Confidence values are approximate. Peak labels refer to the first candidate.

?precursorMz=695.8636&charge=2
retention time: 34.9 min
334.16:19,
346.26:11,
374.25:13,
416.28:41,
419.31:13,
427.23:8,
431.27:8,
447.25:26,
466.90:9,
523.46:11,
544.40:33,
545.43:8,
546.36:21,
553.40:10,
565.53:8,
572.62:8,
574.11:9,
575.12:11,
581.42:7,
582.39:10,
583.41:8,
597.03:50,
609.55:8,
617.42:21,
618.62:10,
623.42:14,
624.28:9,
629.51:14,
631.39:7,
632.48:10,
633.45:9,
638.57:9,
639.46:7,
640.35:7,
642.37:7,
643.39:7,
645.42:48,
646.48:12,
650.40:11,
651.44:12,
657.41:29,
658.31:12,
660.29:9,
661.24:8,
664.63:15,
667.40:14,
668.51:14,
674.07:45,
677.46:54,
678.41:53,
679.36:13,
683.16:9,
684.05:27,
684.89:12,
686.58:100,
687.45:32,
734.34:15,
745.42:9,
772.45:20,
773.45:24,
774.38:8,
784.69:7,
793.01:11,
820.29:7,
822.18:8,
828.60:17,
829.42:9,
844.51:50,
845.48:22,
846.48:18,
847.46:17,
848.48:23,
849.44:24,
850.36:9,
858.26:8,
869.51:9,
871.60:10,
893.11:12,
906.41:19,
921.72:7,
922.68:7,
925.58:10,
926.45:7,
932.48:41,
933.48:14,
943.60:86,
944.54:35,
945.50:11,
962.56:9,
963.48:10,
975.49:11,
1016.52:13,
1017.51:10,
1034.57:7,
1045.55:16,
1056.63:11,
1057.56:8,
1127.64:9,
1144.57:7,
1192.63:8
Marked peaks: 416.28 y4, 544.40 y5 +K, 657.41 y6 +L, 772.45 y7 +D, 932.48 y8 +C[+57.0215], 466.90 y8++, 1045.55 y9 +I, 523.46 y9++, 1192.63 y10 +F, 597.03 y10++, 645.42 y11++ +P, 346.26 b3 +TPF, 734.34 b6 +IC[+57.0215]D, 975.49 b8 +LK, 640.35 y6-NH3, 431.27 a4, 686.58 prec-H2O++, 545.43 y5 M+1, 658.31 y6 M+1, 933.48 y8 M+1
Putative IDs: {"TPFIC[+57.0215]DLKPSGR": "secure, 99%"}
PTMs: carbamidomethylation on C5 | Calculated monoisotopic mass: 1389.7075 Da | Precursor error: +3.7 ppm | Cleavages seen: 8 of 11 | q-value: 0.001 | Protein match: dihydroxy-acid dehydratase (CHLRE_03g206600v5, A8IX80) | Residues: 347-358 | Species: Chlamydomonas reinhardtii | Order taken from the database: P9-R12

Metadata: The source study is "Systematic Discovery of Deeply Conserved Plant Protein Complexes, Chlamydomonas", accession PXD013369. The sample is from Chlamydomonas reinhardtii. Conditions of this sample: run type: fraction series; material: whole cells; fraction: 50. Peptides were produced with trypsin as the protease. Fragmentation method: CID. Fragment masses are of low resolution, good to about 0.5 m/z.